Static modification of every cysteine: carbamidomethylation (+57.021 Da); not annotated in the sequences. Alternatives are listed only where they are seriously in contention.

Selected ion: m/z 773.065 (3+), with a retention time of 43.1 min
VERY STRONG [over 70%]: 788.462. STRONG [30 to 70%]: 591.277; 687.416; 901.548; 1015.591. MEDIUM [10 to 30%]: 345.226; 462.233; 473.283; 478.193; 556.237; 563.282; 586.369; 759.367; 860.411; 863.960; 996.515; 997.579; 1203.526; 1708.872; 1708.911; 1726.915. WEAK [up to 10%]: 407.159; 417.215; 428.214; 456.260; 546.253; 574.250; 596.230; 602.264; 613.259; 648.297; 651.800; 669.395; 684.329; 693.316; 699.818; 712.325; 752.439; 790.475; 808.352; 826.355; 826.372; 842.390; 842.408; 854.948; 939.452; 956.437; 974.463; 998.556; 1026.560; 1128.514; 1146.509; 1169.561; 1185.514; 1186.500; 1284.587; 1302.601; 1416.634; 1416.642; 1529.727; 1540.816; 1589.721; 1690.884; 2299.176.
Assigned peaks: 345.226 [y3], 473.283 [y4], 586.369 [y5], 687.416 [y6], 788.462 [y7], 901.548 [y8], 1015.591 [y9], 1726.915 [y17], 863.960 [y17^2], 462.233 [b4], 591.277 [b5], 759.367 [b7], 860.411 [b8], 974.463 [b9], 1146.509 [b11], 1203.526 [b12], 1302.601 [b13], 1416.642 [b14], 1529.727 [b15], 456.260 [y4-NH3], 997.579 [y9-H2O], 998.556 [y9-NH3], 1540.816 [y15-H2O], 1708.911 [y17-H2O], 854.948 [y17-H2O^2], 574.250 [b5-NH3], 842.408 [b8-H2O], 1185.514 [b12-H2O], 1186.500 [b12-NH3], 1284.587 [b13-H2O], 563.282 [a5], 407.159 [int(YNE)], 478.193 [int(AYNE)], 556.237 [int(PATNGD)]
Sequence: IAYNEPATNGDGVNLTTIQGIR
Conf.: 99%
Lower-ranked matches: none close
Calculated mass: 2316.1710 Da; Intensity explained: 76%; Cleavages seen: 14 of 21; Neutral mass: 2316.173 Da; Order taken from the database: I1-N4, P6-A7, G10-D11, G20-R22

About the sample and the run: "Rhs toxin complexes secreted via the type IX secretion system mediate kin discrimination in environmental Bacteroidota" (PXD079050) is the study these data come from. This sample is of Chryseobacterium nematophagum origin. Sample details: material: culture supernatant (secreted proteins); genotype: wild type; time: overnight culture; extract: TCA precipitation. Proteins were digested with trypsin. Spectra from timsTOF HT.